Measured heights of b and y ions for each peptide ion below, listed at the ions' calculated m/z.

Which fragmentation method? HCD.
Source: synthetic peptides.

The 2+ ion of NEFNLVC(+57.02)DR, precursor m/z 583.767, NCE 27
-----
175.119/10 <y1>
244.093/76 <b2>
275.126/1 <y4++>
290.146/7 <y2>
331.668/1 <y5++>
388.690/1 <y6++>
391.161/35 <b3>
450.177/58 <y3>
462.224/6 <y7++>
505.204/10 <b4>
526.745/1 <y8++>
549.245/80 <y4>
618.288/12 <b5>
662.329/40 <y5>
717.357/2 <b6>
776.372/78 <y6>
877.387/1 <b7>
923.440/100 <y7>
992.414/1 <b8>
1052.483/2 <y8>
-----

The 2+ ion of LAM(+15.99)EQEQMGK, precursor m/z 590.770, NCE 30
-----
147.113/64 <y1>
185.128/50 <b2>
204.134/60 <y2>
332.164/18 <b3>
335.175/50 <y3>
461.206/5 <b4>
463.233/21 <y4>
498.710/82 <y8++>
534.228/28 <y9++>
589.265/12 <b5>
592.276/44 <y5>
720.334/54 <y6>
846.366/6 <b7>
849.377/100 <y7>
996.412/85 <y8>
1034.428/15 <b9>
1067.450/34 <y9>
-----

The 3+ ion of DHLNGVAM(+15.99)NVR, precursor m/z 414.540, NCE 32
-----
175.119/59 <y1>
253.093/60 <b2>
274.187/13 <y2>
303.655/4 <y5++>
354.177/10 <b7++>
366.177/36 <b3>
388.230/49 <y3>
480.220/5 <b4>
535.266/43 <y4>
537.242/100 <b5>
606.303/60 <y5>
636.310/17 <b6>
707.347/5 <b7>
-----

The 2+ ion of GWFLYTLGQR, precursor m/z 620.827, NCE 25
-----
175.119/4 <y1>
244.108/67 <b2>
303.178/5 <y2>
360.199/30 <y3>
369.201/2 <y6++>
391.176/60 <b3>
425.743/1 <y7++>
473.283/16 <y4>
499.277/8 <y8++>
504.261/14 <b4>
574.331/49 <y5>
592.317/1 <y9++>
667.324/5 <b5>
737.394/100 <y6>
768.372/3 <b6>
850.478/56 <y7>
881.456/2 <b7>
938.477/1 <b8>
997.547/47 <y8>
-----

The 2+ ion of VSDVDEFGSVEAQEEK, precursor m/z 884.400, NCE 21
-----
147.113/7 <y1>
187.108/7 <b2>
276.155/10 <y2>
302.135/29 <b3>
401.203/24 <b4>
405.198/16 <y3>
516.230/22 <b5>
533.257/16 <y4>
604.294/27 <y5>
626.788/1 <y11++>
645.273/27 <b6>
684.302/2 <y12++>
733.336/42 <y6>
733.836/5 <y13++>
791.349/7 <y14++>
792.341/30 <b7>
832.405/20 <y7>
834.865/8 <y15++>
849.362/10 <b8>
919.437/26 <y8>
936.395/7 <b9>
976.458/100 <y9>
1035.463/8 <b10>
1123.527/59 <y10>
1164.505/7 <b11>
1235.543/6 <b12>
1252.569/24 <y11>
1363.601/5 <b13>
1367.596/47 <y12>
1466.665/5 <y13>
1492.644/3 <b14>
1581.692/4 <y14>
1621.686/4 <b15>
1668.724/1 <y15>
-----

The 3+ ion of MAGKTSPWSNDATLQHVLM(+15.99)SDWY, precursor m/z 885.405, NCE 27
-----
182.081/21 <y1>
203.085/3 <b2>
368.160/23 <y2>
473.726/3 <b9++>
489.249/4 <b5>
576.281/9 <b6>
588.261/4 <b11++>
623.780/3 <b12++>
717.255/3 <y5>
859.413/8 <b8>
863.404/10 <b16++>
912.939/13 <b17++>
969.481/23 <b18++>
1042.998/19 <b19++>
1086.514/4 <b20++>
1144.028/100 <b21++>
1237.067/12 <b22++>
-----

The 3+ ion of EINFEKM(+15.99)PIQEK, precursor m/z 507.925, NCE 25
-----
147.113/16 <y1>
243.134/11 <b2>
276.155/4 <y2>
307.679/22 <y5++>
381.195/5 <b6++>
381.197/5 <y6++>
404.214/14 <y3>
445.244/18 <y7++>
509.766/34 <y8++>
517.298/5 <y4>
583.300/46 <y9++>
614.351/96 <y5>
640.321/100 <y10++>
696.863/7 <y11++>
761.383/10 <b6>
761.386/10 <y6>
-----